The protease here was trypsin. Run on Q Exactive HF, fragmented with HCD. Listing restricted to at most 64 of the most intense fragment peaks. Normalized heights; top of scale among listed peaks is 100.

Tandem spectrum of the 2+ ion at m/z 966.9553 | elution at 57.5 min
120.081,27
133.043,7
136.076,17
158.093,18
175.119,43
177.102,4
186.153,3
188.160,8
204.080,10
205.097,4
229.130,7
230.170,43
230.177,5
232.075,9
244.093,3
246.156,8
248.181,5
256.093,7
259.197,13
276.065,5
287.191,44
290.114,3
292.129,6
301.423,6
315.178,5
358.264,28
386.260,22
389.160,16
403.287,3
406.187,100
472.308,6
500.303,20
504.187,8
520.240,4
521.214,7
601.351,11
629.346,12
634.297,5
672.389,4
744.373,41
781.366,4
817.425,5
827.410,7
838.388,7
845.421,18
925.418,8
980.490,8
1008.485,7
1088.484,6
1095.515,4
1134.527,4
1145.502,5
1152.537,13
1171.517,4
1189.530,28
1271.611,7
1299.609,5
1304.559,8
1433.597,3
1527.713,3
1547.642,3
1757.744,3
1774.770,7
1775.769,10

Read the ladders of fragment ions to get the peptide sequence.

Precursor (2+) at m/z 966.9553: neutral mass 1931.896 Da.

Start at 19.018 (water plus a proton) and follow the y series from the C-terminus:
y1 175.119: +156.101 = R
y2 246.156: +71.037 = A
y3 406.187: +160.031 = C(+57.02)
y4 521.214: +115.027 = D
y5 634.297: +113.083 = L/I
y6 781.366: +147.069 = F
y7 838.388: +57.022 = G
y8 925.418: +87.030 = S
y9 1088.484: +163.066 = Y
y10 1189.530: +101.046 = T
y11 1304.559: +115.029 = D
y12 1433.597: +129.038 = E
y13 1547.642: +114.045 = N
Subtract the last y ion from the whole peptide (MH+): 385.26 = tentatively R, or G + V, after taking off the terminal +229.16, order unknown

b ladder as read from the N-terminus, with a proton (1.007) as the base:
b1 287.191: +286.184 = G with the terminal +229.16
b2 386.260: +99.069 = V
b3 500.303: +114.043 = N
b4 629.346: +129.043 = E
b5 744.373: +115.027 = D
b6 845.421: +101.048 = T
b7 1008.485: +163.064 = Y
b8 1095.515: +87.030 = S
b9 1152.537: +57.022 = G
b10 1299.609: +147.072 = F
b12 1527.713: +228.104 = tentatively D + L/I, or E + V, or M + P, or N + N, order unknown
MH+ minus water minus the last b ion: 387.18 = a gap, not read here

The spectrum matches (tmt)-GVNEDTYSGFLDC(cam)AR, whose calculated mass is 1931.889 Da. Caveat: nothing in these steps tells L from I.

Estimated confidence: 99%
Assignments: 120.081: immonium F, 133.043: immonium C(cam), 136.076: immonium Y, 158.093: y(1)-17, 175.119: y(1), 177.102: GF-28 internal, 204.080: C(cam)A-28 internal, 205.097: GF internal, 229.130: y(2)-17, 230.170: whole tag, 232.075: C(cam)A internal, 244.093: NE internal, 246.156: y(2), 259.197: a(1), 276.065: DC(cam) internal, 287.191: b(1), 292.129: SGF internal, 358.264: a(2), 386.260: b(2), 389.160: y(3)-17, 406.187: y(3), 472.308: a(3), 500.303: b(3), 504.187: y(4)-17, 521.214: y(4), 601.351: a(4), 629.346: b(4), 634.297: y(5), 744.373: b(5), 781.366: y(6), 817.425: a(6), 827.410: b(6)-18, 838.388: y(7), 845.421: b(6), 925.418: y(8), 980.490: a(7), 1008.485: b(7), 1088.484: y(9), 1095.515: b(8), 1134.527: b(9)-18, 1152.537: b(9), 1171.517: y(10)-18, 1189.530: y(10), 1271.611: a(10), 1299.609: b(10), 1304.559: y(11), 1433.597: y(12), 1527.713: b(12), 1547.642: y(13)